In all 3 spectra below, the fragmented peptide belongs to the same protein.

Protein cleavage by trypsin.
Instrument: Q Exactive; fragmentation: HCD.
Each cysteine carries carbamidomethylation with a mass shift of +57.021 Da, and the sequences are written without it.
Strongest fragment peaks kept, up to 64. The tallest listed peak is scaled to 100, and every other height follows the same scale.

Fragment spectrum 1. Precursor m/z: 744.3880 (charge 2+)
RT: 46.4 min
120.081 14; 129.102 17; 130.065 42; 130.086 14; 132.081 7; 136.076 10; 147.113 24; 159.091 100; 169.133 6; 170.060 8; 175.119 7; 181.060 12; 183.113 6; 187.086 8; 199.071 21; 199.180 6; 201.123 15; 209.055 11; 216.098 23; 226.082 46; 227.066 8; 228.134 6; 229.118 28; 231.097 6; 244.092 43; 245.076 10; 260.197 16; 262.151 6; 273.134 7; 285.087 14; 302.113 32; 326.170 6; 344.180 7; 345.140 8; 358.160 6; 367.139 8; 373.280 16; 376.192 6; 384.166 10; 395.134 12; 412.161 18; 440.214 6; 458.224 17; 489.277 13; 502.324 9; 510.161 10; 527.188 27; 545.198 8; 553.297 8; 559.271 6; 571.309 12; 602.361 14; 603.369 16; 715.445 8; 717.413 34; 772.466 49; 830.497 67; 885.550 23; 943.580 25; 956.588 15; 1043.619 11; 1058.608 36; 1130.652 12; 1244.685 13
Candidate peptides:
#1 ENWDILNTELLK, probability 0.99
Assignments: 129.10 y1-18, 130.09 y1-17, 147.11 y1, 159.09 imm W, 201.12 int(DI-28), 216.10 a2, 226.08 b2-18, 227.07 b2-17, 228.13 int(LN), 229.12 int(DI), 231.10 int(TE), 244.09 b2, 260.20 y2, 302.11 int(WD), 326.17 int(TEL-18), 344.18 int(TEL), 345.14 int(NTE), 373.28 y3, 412.16 b3-18, 458.22 int(LNTE), 502.32 y4, 527.19 b4-18, 545.20 b4, 603.37 y5, 717.41 y6, 830.50 y7, 943.58 y8, 1058.61 y9, 1244.69 y10

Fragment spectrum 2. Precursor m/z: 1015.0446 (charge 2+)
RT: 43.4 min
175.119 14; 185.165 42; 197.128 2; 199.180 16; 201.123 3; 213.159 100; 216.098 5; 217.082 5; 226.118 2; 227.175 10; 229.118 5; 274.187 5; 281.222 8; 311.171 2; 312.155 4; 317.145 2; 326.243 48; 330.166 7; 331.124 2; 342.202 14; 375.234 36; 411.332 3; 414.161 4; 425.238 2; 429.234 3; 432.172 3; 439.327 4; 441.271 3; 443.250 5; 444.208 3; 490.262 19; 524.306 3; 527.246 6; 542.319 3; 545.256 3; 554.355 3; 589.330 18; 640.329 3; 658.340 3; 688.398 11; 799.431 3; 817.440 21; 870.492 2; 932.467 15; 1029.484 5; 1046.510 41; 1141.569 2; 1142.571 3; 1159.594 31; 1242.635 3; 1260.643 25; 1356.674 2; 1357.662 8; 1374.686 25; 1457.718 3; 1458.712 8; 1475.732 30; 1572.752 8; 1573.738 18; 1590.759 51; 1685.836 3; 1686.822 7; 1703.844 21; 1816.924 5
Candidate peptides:
#1 LVIIDTNTLNDEVVDTVR, probability 0.99
Assignments: 175.12 y1, 185.17 a2, 199.18 int(II-28), 201.12 int(TV), 213.16 b2, 216.10 int(TN), 217.08 int(DT), 227.18 int(II), 229.12 int(ID), 274.19 y2, 312.16 int(IDT-18), 317.15 int(TNT), 326.24 b3, 330.17 int(IDT), 331.12 int(DTN), 342.20 int(IID), 375.23 y3, 411.33 a4, 432.17 int(DTNT), 439.33 b4, 441.27 int(VIID), 443.25 int(IIDT), 444.21 int(IDTN), 490.26 y4, 554.36 b5, 589.33 y5, 688.40 y6, 799.43 y7-18, 817.44 y7, 870.49 b8, 932.47 y8, 1029.48 y9-17, 1046.51 y9, 1142.57 y10-17, 1159.59 y10, 1242.64 y11-18, 1260.64 y11, 1356.67 y12-18, 1357.66 y12-17, 1374.69 y12, 1457.72 y13-18, 1458.71 y13-17, 1475.73 y13, 1572.75 y14-18, 1573.74 y14-17, 1590.76 y14, 1685.84 y15-18, 1686.82 y15-17, 1703.84 y15, 1816.92 y16

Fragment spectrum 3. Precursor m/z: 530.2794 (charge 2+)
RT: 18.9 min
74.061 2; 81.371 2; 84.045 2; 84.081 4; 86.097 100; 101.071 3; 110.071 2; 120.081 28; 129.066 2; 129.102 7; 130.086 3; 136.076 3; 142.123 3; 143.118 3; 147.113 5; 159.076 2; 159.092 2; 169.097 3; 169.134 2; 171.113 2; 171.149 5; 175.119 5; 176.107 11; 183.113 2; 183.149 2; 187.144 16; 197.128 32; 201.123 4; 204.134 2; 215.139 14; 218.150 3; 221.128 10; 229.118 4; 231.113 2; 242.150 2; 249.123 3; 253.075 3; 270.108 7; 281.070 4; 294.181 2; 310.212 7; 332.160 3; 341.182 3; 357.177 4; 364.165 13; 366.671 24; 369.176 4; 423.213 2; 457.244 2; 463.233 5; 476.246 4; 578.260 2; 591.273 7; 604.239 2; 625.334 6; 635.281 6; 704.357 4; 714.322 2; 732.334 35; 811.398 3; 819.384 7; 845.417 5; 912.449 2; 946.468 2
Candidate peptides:
#1 ITLPGDVCGK, probability 0.99
Assignments: 74.06 imm T, 84.08 imm K-17, 86.10 imm L/I, 129.10 y1-18, 130.09 y1-17, 147.11 y1, 187.14 a2, 197.13 b2-18, 204.13 y2, 215.14 b2, 270.11 int(PGD), 310.21 b3-18, 364.17 y3, 366.67 y7(2+), 369.18 int(PGDV), 423.21 y8(2+), 463.23 y4, 578.26 y5, 635.28 y6, 714.32 y7-18, 732.33 y7, 845.42 y8, 946.47 y9

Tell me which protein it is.
Type IV pilus assembly PilZ (Cthe_2893, A3DJG2, Acetivibrio thermocellus).

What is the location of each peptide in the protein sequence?
ITLPGDVCGK (53-62), ENWDILNTELLK (199-210), LVIIDTNTLNDEVVDTVR (282-299).

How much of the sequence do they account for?
Residues covered: 40; residues in the protein: 351; coverage: 11%.